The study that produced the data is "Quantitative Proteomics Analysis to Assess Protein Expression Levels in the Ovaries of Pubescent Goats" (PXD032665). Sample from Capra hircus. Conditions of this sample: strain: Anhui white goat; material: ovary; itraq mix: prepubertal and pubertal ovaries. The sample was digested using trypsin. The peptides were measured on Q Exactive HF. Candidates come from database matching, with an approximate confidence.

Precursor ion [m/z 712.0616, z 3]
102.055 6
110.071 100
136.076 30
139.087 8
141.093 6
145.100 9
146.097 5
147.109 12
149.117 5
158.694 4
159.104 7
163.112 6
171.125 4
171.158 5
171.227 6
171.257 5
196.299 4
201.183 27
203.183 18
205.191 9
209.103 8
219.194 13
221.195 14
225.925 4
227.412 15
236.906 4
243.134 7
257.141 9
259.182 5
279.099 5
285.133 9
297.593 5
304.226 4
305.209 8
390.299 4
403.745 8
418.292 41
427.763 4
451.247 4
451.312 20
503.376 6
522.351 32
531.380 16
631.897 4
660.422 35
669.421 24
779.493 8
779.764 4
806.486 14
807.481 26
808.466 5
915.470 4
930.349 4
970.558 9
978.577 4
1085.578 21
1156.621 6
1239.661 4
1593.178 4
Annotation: 451.312 y1; 522.351 y2; 669.421 y3; 806.486 y4; 403.745 y4++; 978.577 y6; 418.292 b1; 531.380 b2; 660.422 b3; 807.481 b4; 970.558 b5; 1085.578 b6; 1156.621 b7; 1239.661 b8-H2O; 390.299 a1; 779.493 a4; 209.103 int AH; 243.134 int LE; 257.141 int HF-CO; 279.099 int YD; 285.133 int HF; 102.055 imm E; 110.071 imm H; 136.076 imm Y; 305.209 tag ion
Matches:
* [iTRAQ8plex]-LLEFYDATAHFAK[iTRAQ8plex] [confident, 99%]
PTMs: an iTRAQ 8-plex tag on the N-terminus and an iTRAQ 8-plex tag on K13
Precursor error: -4.2 ppm
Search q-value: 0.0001
Precursor neutral mass: 2133.163 Da